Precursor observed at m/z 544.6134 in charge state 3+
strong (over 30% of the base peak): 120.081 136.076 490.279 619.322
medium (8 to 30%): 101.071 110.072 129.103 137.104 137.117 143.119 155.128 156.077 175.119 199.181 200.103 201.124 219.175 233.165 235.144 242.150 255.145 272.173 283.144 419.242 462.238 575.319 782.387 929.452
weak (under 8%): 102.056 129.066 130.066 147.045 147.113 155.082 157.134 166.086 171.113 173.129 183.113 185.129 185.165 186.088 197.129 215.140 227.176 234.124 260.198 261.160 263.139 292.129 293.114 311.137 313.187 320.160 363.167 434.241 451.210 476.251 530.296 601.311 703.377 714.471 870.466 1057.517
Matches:
1) VYGAALQFYEAFPR (prob. 99%)
Molecular formula: C79H110N18O20 | Calculated monoisotopic mass: 1630.8144 Da | Share of listed intensity explained: 66% | Protein match: DENN domain-containing protein 4B (DENND4B, O75064) | Taxon: Homo sapiens | Neutral mass: 1630.818 Da
Annotated peaks: Q immonium 101.071 | E immonium 102.056 | F immonium 120.081 | int(GA) 129.066 | Y immonium 136.076 | int(AL-CO) 157.134 | y1 175.119 | int(AL) 185.129 | int(GAA) 200.103 | a2 235.144 | int(LQ) 242.150 | y2-NH3 255.145 | b2 263.139 | y2 272.173 | int(YGA) 292.129 | int(YE) 293.114 | int(ALQ) 313.187 | b3 320.160 | int(YGAA) 363.167 | y3 419.242 | a5 434.241 | b5 462.238 | y4 490.279 | b6 575.319 | y5-H2O 601.311 | y5 619.322 | b7 703.377 | y6 782.387 | y7 929.452 | y8 1057.517

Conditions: The sample originates from Homo sapiens. Sample conditions: material: formalin-fixed paraffin-embedded tumor tissue; clinical group: diffuse large B-cell lymphoma; mixed: patient tumor and super-SILAC cell line standard; extract: tryptic peptides, strong anion exchange fractionation. Protease for the digest: trypsin. Fragmentation used: HCD.